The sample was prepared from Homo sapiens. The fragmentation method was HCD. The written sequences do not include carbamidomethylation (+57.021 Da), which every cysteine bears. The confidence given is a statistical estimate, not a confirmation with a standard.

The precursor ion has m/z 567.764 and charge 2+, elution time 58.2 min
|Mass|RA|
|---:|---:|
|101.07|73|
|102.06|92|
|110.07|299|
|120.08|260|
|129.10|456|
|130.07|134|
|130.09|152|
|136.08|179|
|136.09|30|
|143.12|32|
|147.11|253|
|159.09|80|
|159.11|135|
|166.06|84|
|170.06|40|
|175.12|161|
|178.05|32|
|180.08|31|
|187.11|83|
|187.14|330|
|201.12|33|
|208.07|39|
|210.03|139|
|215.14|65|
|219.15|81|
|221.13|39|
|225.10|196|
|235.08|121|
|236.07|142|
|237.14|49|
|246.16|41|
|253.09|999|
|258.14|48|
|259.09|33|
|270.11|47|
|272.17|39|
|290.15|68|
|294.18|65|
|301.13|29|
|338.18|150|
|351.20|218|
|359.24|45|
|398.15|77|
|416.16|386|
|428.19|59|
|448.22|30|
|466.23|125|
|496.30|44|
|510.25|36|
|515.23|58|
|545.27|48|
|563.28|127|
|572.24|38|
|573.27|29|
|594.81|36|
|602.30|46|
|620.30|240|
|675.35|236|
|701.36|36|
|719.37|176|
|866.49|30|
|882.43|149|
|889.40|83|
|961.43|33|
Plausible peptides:
  DHYVGPN(+0.98)GFK, probability 99%
Modified residues: deamidation on N7
Formula: C52H71N13O16
Calculated mass: 1133.5142 Da
Intensity explained: 61%
Backbone bonds with an ion: 9 of 9
Species: Homo sapiens
Peak labels:
b2: 253.09
y1-H2O: 129.10
b3: 416.16
H immonium: 110.07
F immonium: 120.08
y1: 147.11
y6: 620.30
y3: 351.20
a2: 225.10
Y immonium: 136.08
y7: 719.37
y1-NH3: 130.09
y8: 882.43
y5: 563.28
y4: 466.23
b2-H2O: 235.08
b3-H2O: 398.15
y2: 294.18
b4: 515.23
int GPN(+0.98): 270.11
b5: 572.24
y9²⁺: 510.25
y4-H2O: 448.22
int HY: 301.13